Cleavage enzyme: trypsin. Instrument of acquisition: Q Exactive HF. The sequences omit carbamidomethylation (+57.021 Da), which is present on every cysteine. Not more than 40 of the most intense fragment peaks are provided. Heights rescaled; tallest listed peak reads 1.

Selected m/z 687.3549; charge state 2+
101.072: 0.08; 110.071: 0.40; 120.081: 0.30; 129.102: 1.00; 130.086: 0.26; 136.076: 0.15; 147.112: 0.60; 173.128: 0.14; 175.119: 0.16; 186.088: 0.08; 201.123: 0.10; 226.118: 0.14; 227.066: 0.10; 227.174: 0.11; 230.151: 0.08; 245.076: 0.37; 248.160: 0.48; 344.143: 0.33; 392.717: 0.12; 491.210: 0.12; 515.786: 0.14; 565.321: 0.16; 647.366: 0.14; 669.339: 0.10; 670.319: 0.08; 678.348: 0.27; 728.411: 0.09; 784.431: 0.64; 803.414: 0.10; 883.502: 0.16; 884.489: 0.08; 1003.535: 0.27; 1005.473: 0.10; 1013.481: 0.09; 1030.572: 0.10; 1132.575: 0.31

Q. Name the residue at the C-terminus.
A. Lysine, i.e. K.

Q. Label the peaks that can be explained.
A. 147.112 -> y1 +K; 248.160 -> y2 +T; 647.366 -> y6; 784.431 -> y7 +H; 392.717 -> y7²⁺; 883.502 -> y8 +V; 1030.572 -> y9 +F; 515.786 -> y9²⁺; 565.321 -> y10²⁺ +V; 245.076 -> b2 +ED; 344.143 -> b3 +V; 491.210 -> b4 +F; 129.102 -> y1-H2O; 130.086 -> y1-NH3; 230.151 -> y2-H2O; 227.066 -> b2-H2O; 678.348 -> precursor-H2O²⁺; 101.072 -> Imm-Q; 110.071 -> Imm-H; 120.081 -> Imm-F

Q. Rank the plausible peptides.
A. EDVFVHQSAITK
Assignment confidence: confident, 99%